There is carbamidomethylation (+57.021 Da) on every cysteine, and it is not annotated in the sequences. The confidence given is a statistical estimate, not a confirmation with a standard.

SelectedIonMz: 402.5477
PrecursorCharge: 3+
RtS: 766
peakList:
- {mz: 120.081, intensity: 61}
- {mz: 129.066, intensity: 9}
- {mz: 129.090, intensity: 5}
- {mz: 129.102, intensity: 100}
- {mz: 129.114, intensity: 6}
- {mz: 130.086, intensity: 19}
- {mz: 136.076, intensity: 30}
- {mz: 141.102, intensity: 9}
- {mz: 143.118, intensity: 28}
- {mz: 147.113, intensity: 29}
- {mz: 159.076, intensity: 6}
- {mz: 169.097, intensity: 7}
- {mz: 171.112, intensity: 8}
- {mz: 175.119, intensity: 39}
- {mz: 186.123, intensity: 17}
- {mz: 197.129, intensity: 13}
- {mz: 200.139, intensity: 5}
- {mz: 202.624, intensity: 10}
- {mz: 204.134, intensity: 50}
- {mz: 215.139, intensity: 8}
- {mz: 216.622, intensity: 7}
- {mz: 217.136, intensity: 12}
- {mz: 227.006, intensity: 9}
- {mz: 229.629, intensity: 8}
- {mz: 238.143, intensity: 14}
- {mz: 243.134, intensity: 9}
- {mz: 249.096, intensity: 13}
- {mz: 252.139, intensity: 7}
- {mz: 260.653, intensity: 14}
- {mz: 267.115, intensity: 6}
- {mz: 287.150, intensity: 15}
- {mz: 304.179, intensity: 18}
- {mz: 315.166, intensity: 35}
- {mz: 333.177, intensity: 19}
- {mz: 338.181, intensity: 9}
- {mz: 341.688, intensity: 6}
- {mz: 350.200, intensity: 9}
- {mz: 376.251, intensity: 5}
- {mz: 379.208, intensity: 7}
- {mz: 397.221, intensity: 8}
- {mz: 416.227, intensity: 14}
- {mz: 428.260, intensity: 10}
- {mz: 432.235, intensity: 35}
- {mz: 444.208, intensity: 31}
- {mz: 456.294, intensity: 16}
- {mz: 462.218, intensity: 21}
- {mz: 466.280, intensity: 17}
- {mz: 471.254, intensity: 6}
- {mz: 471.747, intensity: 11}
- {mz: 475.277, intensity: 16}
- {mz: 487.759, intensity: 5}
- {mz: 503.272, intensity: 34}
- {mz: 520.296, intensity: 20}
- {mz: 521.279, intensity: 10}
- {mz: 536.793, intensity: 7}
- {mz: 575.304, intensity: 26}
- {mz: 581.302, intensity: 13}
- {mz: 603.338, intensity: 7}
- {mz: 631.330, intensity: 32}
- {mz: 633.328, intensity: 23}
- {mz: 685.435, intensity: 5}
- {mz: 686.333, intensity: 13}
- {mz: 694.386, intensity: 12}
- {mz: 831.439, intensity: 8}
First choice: FRQAQLEEGK (high)
PTMs: none
Calculated monoisotopic mass: 1204.6200 Da
Error: +1.0 ppm
Cleavages seen: 8 of 9
Source protein: Pre-mRNA-splicing factor ISY1 homolog (ISY1, Q9ULR0)
Species: Homo sapiens
Order taken from the database: F1-R2
Marked peaks:
m/z 120.081: imm(F)
m/z 129.102: y1-H2O
m/z 129.114: imm(R)
m/z 130.086: y1-NH3
m/z 147.113: y1
m/z 186.123: y2-H2O
m/z 204.134: y2
m/z 216.622: b3 2+
m/z 243.134: b4-H2O 2+
m/z 252.139: b4 2+
m/z 287.150: b2-NH3
m/z 304.179: b2
m/z 315.166: y3-H2O
m/z 333.177: y3
m/z 432.235: b3
m/z 444.208: y4-H2O
m/z 462.218: y4
m/z 475.277: a4
m/z 503.272: b4
m/z 575.304: y5
m/z 603.338: a5
m/z 631.330: b5
m/z 686.333: y6-NH3

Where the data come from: Taxon: Homo sapiens. Peptides were generated by digestion with trypsin. Setup: Orbitrap Exploris 480, HCD.